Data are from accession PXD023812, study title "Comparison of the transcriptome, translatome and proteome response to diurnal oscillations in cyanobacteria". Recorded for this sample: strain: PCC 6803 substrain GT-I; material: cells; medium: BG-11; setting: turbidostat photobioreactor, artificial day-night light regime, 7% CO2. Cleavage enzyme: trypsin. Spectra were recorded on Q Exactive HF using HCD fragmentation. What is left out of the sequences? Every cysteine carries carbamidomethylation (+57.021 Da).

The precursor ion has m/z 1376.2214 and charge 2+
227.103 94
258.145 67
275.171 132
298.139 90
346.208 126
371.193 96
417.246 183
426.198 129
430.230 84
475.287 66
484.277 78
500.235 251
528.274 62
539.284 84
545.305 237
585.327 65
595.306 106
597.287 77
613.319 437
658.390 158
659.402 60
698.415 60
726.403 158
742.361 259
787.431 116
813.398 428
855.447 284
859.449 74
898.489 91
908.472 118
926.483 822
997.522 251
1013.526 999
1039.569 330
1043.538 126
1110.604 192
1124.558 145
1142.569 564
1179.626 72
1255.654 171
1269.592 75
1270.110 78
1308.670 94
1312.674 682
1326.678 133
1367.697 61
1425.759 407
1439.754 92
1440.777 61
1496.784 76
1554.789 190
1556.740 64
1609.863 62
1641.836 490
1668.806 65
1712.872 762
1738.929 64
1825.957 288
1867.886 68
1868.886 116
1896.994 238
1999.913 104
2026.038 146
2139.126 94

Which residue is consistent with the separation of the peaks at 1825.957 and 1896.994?
Observed difference: 71.037. Matching residue: alanine (A). Residue mass: 71.037.

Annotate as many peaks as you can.
1013.526 y9, 926.483 b9, 1712.872 y16, 1312.674 y12, 1142.569 y10, 1641.836 y15, 613.319 b6, 1425.759 y13, 1039.569 b10, 1825.957 y17, 855.447 b8, 500.235 internal-EEIQ, 1896.994 y18, 545.305 y5, 1110.604 b11, 1554.789 y14, 417.246 y4, 1255.654 y11, 726.403 b7, 658.390 y6, 2026.038 y19, 1124.558 y10-H2O, 1326.678 b13, 275.171 y2, 346.208 y3, 908.472 b9-H2O, 787.431 y7, 595.306 b6-H2O, 371.193 internal-EIQ, 1308.670 b13-H2O, 2139.126 y20, 227.103 internal-EP, 1439.754 b14, 898.489 a9, 484.277 b5, 597.287 internal-PEEIQ, 1496.784 b15, 1179.626 b12-H2O, 258.145 y2-NH3, 585.327 a6, 528.274 y5-NH3, 1609.863 b16, 1367.697 parent-NH3++

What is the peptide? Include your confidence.
IPTTAELEAIASELGIEPEEIQAAQK
Probability: 0.99

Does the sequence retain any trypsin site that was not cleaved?
Zero missed sites.

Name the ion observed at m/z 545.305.
m/z 545.305 is y5: the last 5 residues (QAAQK), charge 1+.